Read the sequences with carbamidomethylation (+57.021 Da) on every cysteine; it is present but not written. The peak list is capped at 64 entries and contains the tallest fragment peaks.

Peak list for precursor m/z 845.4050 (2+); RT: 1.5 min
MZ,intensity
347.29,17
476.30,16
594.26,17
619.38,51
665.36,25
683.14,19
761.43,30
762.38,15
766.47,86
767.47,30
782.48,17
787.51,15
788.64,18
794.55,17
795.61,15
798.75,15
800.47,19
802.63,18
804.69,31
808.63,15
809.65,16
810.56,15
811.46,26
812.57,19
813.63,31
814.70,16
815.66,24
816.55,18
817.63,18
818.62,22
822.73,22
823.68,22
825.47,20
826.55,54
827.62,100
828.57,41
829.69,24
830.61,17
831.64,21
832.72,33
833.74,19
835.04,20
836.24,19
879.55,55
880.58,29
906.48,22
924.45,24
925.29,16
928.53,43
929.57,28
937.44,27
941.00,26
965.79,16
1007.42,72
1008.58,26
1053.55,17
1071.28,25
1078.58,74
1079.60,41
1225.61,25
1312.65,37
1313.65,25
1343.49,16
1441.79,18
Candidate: M[Oxidation]TESFAQLFE[Methyl]ESLK
Est. probability: 0.80
Competing matches: M[Oxidation]TESFAQLFEE[Methyl]SLK, 0.05
Fragment annotation under the best match: y3 (347.29) | y4 (476.30) | b5-H2O (594.26) | y5 (619.38) | b6-H2O (665.36) | b6 (683.14) | y6 (766.47) | y6 isotope (767.47) | b7 (811.46) | y7 (879.55) | y7 isotope (880.58) | b8-H2O (906.48) | b8 (924.45) | b8 isotope (925.29) | y8 (1007.42) | y8 isotope (1008.58) | b9-H2O (1053.55) | y9 (1078.58) | y9 isotope (1079.60) | y10 (1225.61) | y11 (1312.65) | y11 isotope (1313.65) | b11 (1343.49) | y12 (1441.79)

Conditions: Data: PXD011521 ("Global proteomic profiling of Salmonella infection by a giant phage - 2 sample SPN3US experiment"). The sample was digested using trypsin. The instrument was LTQ Orbitrap Velos. Expect fragment mass errors of up to 0.5 m/z.